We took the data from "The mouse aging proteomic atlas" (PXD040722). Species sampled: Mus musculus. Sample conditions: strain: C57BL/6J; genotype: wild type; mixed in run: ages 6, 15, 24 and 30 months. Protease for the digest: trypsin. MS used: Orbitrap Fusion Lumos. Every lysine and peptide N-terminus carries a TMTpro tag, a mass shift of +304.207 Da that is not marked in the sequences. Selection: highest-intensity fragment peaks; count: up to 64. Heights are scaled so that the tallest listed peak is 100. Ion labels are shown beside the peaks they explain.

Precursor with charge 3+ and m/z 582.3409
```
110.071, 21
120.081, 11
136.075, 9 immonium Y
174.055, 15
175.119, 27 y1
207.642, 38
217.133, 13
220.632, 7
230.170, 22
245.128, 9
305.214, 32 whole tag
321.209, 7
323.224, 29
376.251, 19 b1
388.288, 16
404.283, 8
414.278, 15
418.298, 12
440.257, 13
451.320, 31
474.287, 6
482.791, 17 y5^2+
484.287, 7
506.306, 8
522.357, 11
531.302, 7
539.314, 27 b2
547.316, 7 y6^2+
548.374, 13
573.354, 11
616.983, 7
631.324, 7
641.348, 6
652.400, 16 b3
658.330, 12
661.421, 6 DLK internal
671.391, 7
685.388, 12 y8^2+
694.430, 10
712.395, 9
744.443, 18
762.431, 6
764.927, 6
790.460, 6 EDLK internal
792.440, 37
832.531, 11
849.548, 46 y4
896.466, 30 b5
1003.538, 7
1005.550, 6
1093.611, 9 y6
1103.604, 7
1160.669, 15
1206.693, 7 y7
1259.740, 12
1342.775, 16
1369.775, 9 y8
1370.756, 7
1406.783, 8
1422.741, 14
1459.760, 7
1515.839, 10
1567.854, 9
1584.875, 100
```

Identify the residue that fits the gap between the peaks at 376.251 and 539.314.
Gap of 163.063 observed, consistent with residue mass 163.063 for tyrosine (Y).

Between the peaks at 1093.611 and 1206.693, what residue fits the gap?
The observed gap, 113.082, agrees with the residue mass of leucine or isoleucine (L/I), 113.084.

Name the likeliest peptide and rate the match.
AYIEDLKER (almost certain)

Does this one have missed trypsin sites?
No cut occurred after K7, so the count is 1.